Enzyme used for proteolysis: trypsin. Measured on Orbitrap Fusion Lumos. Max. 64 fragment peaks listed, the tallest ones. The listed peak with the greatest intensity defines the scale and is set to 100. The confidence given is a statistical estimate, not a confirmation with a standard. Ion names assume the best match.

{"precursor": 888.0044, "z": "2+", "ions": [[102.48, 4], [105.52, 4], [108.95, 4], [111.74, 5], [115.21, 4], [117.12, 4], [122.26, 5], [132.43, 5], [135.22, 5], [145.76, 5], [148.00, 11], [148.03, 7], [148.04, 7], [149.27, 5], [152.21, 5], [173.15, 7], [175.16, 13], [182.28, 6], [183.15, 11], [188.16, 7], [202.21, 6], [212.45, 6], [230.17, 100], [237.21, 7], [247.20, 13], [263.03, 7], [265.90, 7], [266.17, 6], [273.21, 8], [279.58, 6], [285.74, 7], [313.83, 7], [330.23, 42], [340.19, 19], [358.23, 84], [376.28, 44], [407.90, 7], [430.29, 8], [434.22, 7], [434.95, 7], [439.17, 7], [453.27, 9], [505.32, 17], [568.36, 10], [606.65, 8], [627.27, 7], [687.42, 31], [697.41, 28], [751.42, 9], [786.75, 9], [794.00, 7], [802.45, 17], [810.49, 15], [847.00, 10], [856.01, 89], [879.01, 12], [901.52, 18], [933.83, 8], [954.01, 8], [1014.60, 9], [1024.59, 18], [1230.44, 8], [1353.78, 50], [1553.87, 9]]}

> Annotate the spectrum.
376.28: y1 +K[TMT6plex], 505.32: y2 +E, 751.42: y4 +M[Oxidation]V, 358.23: b1 +[TMT6plex]-Q, 568.36: b3 +PL, 697.41: b4 +E, 810.49: b5 +L, 1024.59: b7 +VD, 687.42: y4-CH4SO, 802.45: y5-CH4SO, 901.52: y6-CH4SO, 1014.60: y7-CH4SO, 1353.78: y10-CH4SO, 330.23: a1, 856.01: precursor-CH4SO 2+, 879.01: precursor-H2O 2+, 340.19: internal-PLE, 453.27: internal-PLEL, 230.17: whole tag

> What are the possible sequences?
[TMT6plex]-QPLELVDM[Oxidation]VEK[TMT6plex]
Confidence in the match: 0.99